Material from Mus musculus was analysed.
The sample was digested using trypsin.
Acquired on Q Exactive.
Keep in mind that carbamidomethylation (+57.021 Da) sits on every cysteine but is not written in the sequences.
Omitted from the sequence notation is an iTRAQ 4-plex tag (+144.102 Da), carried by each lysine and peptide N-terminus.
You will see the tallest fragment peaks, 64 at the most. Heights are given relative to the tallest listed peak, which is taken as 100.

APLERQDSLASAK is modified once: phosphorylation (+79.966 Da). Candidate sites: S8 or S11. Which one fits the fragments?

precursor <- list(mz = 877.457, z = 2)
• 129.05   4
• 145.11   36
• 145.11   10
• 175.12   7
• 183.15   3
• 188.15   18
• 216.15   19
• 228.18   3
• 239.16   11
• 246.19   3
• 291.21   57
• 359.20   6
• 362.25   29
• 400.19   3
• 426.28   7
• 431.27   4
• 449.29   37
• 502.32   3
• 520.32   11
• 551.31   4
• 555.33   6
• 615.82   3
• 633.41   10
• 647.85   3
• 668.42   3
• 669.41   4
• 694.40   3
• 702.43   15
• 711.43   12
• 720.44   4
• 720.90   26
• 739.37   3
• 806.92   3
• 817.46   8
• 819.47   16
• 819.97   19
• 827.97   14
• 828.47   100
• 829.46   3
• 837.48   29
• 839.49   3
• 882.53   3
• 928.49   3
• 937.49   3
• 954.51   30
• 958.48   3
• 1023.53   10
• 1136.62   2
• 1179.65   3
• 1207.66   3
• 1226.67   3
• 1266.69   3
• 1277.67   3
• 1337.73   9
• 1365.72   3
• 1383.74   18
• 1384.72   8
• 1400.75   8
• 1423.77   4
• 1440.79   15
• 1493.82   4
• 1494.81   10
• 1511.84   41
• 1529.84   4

Site = S8; peptide = APLERQDS(ph)LASAK. There is a fit between y3 at 449.29, y4 at 520.32 and y5 at 633.41 and S8, and none between y3 at 449.29, y4 at 520.32 and y5 at 633.41 and S11.

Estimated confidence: very strong
Explained peaks: 291.21 y1 +K, 362.25 y2 +A, 449.29 y3 +S, 520.32 y4 +A, 633.41 y5 +L, 216.15 b1 +A, 426.28 b3 +PL, 555.33 b4 +E, 711.43 b5 +R, 839.49 b6 +Q, 954.51 b7 +D, 431.27 y3-H2O, 502.32 y4-H2O, 702.43 y6-H3PO4, 817.46 y7-H3PO4, 551.31 y9-H3PO4^2, 1440.79 y12-H3PO4, 720.90 y12-H3PO4^2, 694.40 b5-NH3, 937.49 b7-NH3, 1023.53 b8-H3PO4, 1136.62 b9-H3PO4, 1207.66 b10-H3PO4, 647.85 b11-H3PO4^2, 1365.72 b12-H3PO4, 188.15 a1, 828.47 prec-H3PO4^2, 400.19 internal-RQD, 739.37 internal-PLERQD, 145.11 tag ion